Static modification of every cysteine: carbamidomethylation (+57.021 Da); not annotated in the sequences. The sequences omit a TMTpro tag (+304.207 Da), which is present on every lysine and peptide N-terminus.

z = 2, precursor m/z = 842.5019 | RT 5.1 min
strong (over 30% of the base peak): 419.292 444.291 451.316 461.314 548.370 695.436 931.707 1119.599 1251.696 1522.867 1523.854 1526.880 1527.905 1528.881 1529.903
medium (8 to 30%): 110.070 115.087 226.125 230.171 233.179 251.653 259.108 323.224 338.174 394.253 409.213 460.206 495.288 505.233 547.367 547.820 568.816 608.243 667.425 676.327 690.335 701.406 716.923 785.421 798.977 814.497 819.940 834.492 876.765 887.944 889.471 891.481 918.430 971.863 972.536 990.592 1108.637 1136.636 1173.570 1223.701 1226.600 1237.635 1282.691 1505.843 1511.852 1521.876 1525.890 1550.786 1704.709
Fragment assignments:
110.070 → imm H
451.316 → y1
461.314 → b1
495.288 → b5^2
548.370 → y2
568.816 → b6^2
667.425 → a3
676.327 → int. PHFFF
695.436 → b3
972.536 → b5-NH3
1108.637 → a6
1119.599 → b6-NH3
1136.636 → b6
1223.701 → y7
Proposed sequence: RPHFFFPK (very high)
Elemental formula: C71[13C]14H124N16[15N]4O15; Theoretical neutral mass: 1682.9906 Da; Precursor mass error: -0.8 ppm; Explained intensity: 24%; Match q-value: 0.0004; Source protein: Clusterin (CLU, P10909); Position in protein: 215-222; Species: Homo sapiens

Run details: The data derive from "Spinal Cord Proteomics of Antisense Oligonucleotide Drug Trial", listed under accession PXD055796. Sample source (organism): Homo sapiens. Recorded for this sample: run type: fraction series; material: spinal cord tissue; extract: high-pH reversed-phase peptide fraction; fraction: 49. Protease: trypsin. Instrument = Orbitrap Astral; fragmentation = HCD.